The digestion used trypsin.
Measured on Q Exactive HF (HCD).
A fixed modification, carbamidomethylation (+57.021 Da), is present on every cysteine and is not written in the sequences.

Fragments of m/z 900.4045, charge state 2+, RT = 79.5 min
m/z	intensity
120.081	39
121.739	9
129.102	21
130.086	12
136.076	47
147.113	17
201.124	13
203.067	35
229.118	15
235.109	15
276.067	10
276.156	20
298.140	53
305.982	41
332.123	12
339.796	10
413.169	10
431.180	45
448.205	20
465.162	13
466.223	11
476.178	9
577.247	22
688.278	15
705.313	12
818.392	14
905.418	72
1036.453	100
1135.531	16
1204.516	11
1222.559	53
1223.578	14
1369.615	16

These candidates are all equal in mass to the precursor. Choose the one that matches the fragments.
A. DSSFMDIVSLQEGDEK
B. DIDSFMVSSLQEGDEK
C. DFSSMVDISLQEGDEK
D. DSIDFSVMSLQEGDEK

Best fit: D
b and y ions matched to peaks: 9 for A, 12 for B, 8 for C and 14 for D.

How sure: firm
Peak annotations:
120.08 immonium F
129.10 y1-H2O
130.09 y1-NH3
147.11 y1
201.12 int SI
203.07 b2
229.12 int ID
235.11 int FS
276.16 y2
298.14 b3-H2O
413.17 b4-H2O
431.18 b4
448.21 y4
577.25 y5
688.28 y6-NH3
705.31 y6
818.39 y7
905.42 y8
1036.45 y9
1135.53 y10
1222.56 y11
1223.58 b11
1369.62 y12